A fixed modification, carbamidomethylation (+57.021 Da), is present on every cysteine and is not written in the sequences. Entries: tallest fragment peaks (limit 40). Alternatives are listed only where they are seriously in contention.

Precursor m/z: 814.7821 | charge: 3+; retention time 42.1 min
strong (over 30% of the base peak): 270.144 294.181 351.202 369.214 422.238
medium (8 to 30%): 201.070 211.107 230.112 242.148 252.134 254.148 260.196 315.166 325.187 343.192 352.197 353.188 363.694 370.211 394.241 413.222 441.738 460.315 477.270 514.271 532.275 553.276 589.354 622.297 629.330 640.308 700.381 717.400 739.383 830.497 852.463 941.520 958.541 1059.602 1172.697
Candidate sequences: {"[+42.0106]-VQVYPPVGAMSVLTQLQESLLK": "probable"}
Modifications: acetylation on the N-terminus; Molecular formula: C111H184N26O33S; Calculated mass: 2441.3240 Da; Mass error: +0.2 ppm; Protein: S-arrestin (Sag, P20443); Protein positions: 89-110; Order not fixed by the main ion series: V1-Q2, P6-V12, T14-Q15, L16-Q17, S19-L20, L21-K22
Ions assigned: 230.112 is int TQ | 242.148 is a2 | 252.134 is b2-H2O | 254.148 is int PVG | 260.196 is y2 | 270.144 is b2 | 294.181 is int PPV | 325.187 is int PVGA | 351.202 is b3-H2O | 369.214 is b3 | 422.238 is int PPVGA | 460.315 is y4 | 514.271 is b4-H2O | 532.275 is b4 | 553.276 is int PPVGAM | 589.354 is y5 | 629.330 is b5 | 700.381 is y6-NH3 | 830.497 is y7 | 941.520 is y8-NH3 | 1059.602 is y9 | 1172.697 is y10

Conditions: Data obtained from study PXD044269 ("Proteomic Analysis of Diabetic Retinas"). The analysed material came from Mus musculus. Sample details: strain: C57BL/6J; material: retina; extract: global proteome (no glycan enrichment). Proteins were cut into peptides with trypsin. The measurements used LTQ Orbitrap Velos as the mass spectrometer and HCD for fragmentation.